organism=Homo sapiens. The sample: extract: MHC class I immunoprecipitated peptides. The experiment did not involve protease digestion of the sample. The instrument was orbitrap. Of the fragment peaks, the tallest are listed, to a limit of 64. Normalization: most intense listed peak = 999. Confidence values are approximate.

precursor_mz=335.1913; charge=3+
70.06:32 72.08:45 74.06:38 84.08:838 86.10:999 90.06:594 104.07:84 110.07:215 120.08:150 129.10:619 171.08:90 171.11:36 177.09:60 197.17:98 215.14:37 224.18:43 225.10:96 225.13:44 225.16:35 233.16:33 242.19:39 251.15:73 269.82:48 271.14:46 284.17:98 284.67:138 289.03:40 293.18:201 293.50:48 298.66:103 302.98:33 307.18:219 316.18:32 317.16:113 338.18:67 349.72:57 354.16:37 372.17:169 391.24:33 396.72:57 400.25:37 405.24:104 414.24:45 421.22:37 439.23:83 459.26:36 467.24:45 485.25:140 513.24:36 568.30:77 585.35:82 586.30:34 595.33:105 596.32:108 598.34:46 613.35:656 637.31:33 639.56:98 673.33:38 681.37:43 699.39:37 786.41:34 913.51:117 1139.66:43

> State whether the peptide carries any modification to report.
No.

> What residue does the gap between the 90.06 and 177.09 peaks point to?
Here the gap is 87.03, a match for serine (S) with its residue mass of 87.03.

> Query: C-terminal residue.
The residue is alanine (A).

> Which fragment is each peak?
[(90.06, "y1 +A"), (177.09, "y2 +S"), (242.19, "b2 +KL"), (613.35, "b5 +FSH"), (307.18, "b5 2+"), (414.24, "b7 2+ +IT"), (224.18, "b2-H2O"), (225.16, "b2-NH3"), (459.26, "b4-NH3"), (595.33, "b5-H2O"), (596.32, "b5-NH3"), (298.66, "b5-NH3 2+"), (405.24, "b7-H2O 2+"), (215.14, "int(IT)"), (225.10, "int(SH)"), (251.15, "int(HI)"), (338.18, "int(SHI)"), (354.16, "int(FSH-H2O)"), (372.17, "int(FSH)"), (485.25, "int(LFSH)"), (74.06, "imm T"), (84.08, "imm K-NH3"), (86.10, "imm L/I"), (110.07, "imm H"), (120.08, "imm F")]

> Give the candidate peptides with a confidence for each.
  KLFSHITSA (99%)

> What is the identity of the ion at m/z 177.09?
Ion y2 is the peak at m/z 177.09: the last 2 residues (SA), charge 1+.

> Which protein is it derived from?
Protein PHTF1 (PHTF1, Q9UMS5), residues 563 to 571.